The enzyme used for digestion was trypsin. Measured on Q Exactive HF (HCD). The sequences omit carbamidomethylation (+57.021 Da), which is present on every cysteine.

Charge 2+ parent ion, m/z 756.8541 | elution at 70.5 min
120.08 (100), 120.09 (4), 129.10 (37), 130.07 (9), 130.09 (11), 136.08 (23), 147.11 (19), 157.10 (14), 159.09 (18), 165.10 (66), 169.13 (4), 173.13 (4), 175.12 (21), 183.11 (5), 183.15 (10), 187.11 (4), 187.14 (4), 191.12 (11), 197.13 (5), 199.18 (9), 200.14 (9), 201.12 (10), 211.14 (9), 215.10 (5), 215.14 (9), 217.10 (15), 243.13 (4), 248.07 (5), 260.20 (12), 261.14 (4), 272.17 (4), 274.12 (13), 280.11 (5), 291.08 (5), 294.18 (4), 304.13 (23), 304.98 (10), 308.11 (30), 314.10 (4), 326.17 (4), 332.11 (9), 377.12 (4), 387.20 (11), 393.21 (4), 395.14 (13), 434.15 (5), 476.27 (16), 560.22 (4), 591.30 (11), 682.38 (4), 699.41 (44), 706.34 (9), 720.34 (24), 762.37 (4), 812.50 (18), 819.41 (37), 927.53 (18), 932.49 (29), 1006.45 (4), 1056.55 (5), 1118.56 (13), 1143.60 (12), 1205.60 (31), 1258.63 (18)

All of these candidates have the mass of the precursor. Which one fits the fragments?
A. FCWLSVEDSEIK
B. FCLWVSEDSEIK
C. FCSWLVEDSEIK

The answer is C. Tally of matched b and y ions: 8 for A, 8 for B and 11 for C.

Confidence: near certain, 99%
Peaks accounted for: F immonium 120.08 | y1-H2O 129.10 | y1-NH3 130.09 | y1 147.11 | W immonium 159.09 | internal-EI-CO 215.14 | internal-EI 243.13 | internal-CS 248.07 | y2 260.20 | internal-SW 274.12 | a2 280.11 | b2 308.11 | internal-EDS-H2O 314.10 | internal-EDS 332.11 | b3-H2O 377.12 | internal-SWL 387.20 | b3 395.14 | internal-CSW 434.15 | y4 476.27 | y5 591.30 | y6 720.34 | y7 819.41 | y8 932.49 | y9 1118.56 | y10 1205.60